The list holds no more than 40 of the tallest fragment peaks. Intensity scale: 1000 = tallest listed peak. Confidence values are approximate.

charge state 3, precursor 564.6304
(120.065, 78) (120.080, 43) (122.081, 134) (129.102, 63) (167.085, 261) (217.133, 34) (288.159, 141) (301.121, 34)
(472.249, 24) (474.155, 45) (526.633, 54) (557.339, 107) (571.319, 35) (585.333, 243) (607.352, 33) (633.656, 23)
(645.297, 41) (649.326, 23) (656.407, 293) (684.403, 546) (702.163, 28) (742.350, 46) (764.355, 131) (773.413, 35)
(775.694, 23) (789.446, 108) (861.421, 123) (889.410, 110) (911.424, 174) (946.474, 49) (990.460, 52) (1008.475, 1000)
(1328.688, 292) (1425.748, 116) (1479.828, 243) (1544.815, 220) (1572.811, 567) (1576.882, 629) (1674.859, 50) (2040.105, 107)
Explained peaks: 120.065 y1, 649.326 y5, 764.355 y6, 911.424 y7, 1008.475 y8, 472.249 b4, 585.333 b5, 684.403 b6, 1328.688 b11, 1425.748 b12, 1572.811 b13, 990.460 y8-H2O, 557.339 a5, 656.407 a6, 1544.815 a13, 645.297 internal PFDRE, 742.350 internal PFDREP, 120.080 Imm-F
Candidates:
  LDRSLVPFDREPFT, confident, 99%
Modifications: none
Molecular formula: C77H118N20O23
Mass error: +0.9 ppm
Intensity explained: 63%
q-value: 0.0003
Taxon: Bos taurus
Order taken from the database: L1-S4, R10-E11

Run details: Sample from Bos taurus. The workflow contained no protease digestion step.